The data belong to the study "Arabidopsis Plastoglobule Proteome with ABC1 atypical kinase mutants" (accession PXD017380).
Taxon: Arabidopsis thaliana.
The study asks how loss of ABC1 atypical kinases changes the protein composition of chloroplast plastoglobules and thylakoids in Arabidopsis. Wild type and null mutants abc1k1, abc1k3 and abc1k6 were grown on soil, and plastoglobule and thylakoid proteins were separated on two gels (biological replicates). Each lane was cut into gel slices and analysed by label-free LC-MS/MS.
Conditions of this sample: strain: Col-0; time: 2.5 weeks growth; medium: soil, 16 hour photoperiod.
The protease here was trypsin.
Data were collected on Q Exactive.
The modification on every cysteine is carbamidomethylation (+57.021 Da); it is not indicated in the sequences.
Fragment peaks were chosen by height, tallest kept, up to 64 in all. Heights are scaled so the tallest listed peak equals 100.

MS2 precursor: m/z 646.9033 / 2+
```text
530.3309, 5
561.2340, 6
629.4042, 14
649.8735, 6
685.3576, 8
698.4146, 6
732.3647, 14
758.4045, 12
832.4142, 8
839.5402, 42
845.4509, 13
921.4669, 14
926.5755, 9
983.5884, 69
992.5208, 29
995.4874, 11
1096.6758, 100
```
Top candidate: PVIGSPLVELLR
Match probability: 0.99
Lower-ranked matches: -
Formula: C60H105N15O16
Calculated monoisotopic mass: 1291.7864 Da
Share of listed intensity explained: 65%
Backbone bonds with an ion: 6 of 11
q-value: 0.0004
Source protein: Cytochrome b6 (petB, P56773)
Protein positions: 159-170
Neutral mass: 1291.792 Da
Peptide ends: one end was not made by the enzyme
Fragment annotation: 530.3309 [y4], 629.4042 [y5], 839.5402 [y7], 926.5755 [y8], 983.5884 [y9], 1096.6758 [y10]